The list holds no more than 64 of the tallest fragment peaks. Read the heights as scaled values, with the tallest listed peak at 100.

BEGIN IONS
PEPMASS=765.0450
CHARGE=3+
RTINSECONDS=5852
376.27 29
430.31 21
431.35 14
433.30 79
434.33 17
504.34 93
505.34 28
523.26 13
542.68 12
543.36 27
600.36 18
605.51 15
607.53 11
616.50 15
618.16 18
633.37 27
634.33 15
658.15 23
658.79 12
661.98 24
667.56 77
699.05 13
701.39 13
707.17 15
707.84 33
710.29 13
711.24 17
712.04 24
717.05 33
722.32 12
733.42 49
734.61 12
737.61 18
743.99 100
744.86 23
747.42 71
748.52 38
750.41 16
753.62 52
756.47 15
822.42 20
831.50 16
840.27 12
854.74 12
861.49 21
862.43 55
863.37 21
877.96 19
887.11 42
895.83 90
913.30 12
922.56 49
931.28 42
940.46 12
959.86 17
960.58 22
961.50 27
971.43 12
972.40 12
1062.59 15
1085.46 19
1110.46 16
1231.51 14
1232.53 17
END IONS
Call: MHSPQTSAMLFTVDNEAGK[TMT6plex]
P(correct): 99%
Calculated monoisotopic mass: 2292.1081 Da; Matched intensity: 42%; Cleavages seen: 11 of 18; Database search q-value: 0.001; Protein: Alanine--tRNA ligase, cytoplasmic (AARS1, P49588); Taxon: Homo sapiens; Observed mass: 2292.113 Da; Order not shown by the fragments: M1-A8
Interpreted peaks: 376.27: y1 | 433.30: y2 | 434.33: y2 13C | 504.34: y3 | 505.34: y3 13C | 542.68: b10²⁺ | 605.51: y9²⁺ | 616.50: b11²⁺ | 633.37: y4 | 661.98: y10²⁺ | 747.42: y5 | 748.52: y5 13C | 840.27: b8 | 862.43: y6 | 863.37: y6 13C | 895.83: b16²⁺ | 931.28: b17²⁺ | 961.50: y7 | 971.43: b9 | 1062.59: y8 | 1231.51: b11

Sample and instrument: This sample is of Homo sapiens origin. The digestion used trypsin. Note that the data were acquired on Orbitrap Fusion Lumos with CID fragmentation. Low-resolution MS/MS; allow 0.5 m/z on fragment masses.